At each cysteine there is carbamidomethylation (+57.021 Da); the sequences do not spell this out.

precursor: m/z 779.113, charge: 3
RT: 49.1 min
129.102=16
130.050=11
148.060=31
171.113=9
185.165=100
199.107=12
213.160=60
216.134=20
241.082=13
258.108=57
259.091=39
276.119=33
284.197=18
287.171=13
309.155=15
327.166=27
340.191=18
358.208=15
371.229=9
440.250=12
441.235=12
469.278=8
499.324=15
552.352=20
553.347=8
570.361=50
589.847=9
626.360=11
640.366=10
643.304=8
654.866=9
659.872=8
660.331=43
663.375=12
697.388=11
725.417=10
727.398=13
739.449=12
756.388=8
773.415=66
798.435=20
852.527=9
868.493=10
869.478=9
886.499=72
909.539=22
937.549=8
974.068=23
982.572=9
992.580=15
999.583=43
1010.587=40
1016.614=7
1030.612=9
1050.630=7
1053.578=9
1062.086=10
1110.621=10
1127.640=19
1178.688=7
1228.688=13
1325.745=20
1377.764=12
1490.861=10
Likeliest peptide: VIASKAPLETPTQLLLRDIQE
ID confidence: almost certain, 99%
Mods: none; Chemical formula: C104H179N27O33; Backbone bonds with an ion: 16 of 20; Residues the ladder does not order: V1-I2, P7-E9, R17-D18
Marked peaks:
mz,ion
130.05,y(1)-H2O
148.06,y(1)
171.11,int TP-CO
185.17,a(2)
199.11,int TP
213.16,b(2)
216.13,int SK
258.11,y(2)-H2O
259.09,y(2)-NH3
276.12,y(2)
284.20,b(3)
287.17,int ASK
309.16,int PTQ-H2O
327.17,int PTQ
358.21,int ASKA
371.23,b(4)
440.25,int PTQL
441.24,int PLET
499.32,b(5)
552.35,b(6)-H2O
570.36,b(6)
643.30,y(5)-NH3
654.87,y(11)-NH3²⁺
659.87,b(13)-H2O²⁺
660.33,y(5)
663.38,y(11)²⁺
725.42,b(14)²⁺
756.39,y(6)-NH3
773.42,y(6)
868.49,y(7)-H2O
869.48,y(7)-NH3
886.50,y(7)
909.54,b(9)
974.07,b(18)²⁺
992.58,b(10)-H2O
999.58,y(8)
1010.59,b(10)
1030.61,b(19)²⁺
1053.58,y(19)-NH3²⁺
1062.09,y(19)²⁺
1110.62,y(9)-NH3
1127.64,y(9)
1228.69,y(10)
1325.75,y(11)

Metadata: Sample conditions: run type: standard. The method of fragmentation was HCD. Origin: chemical peptide synthesis.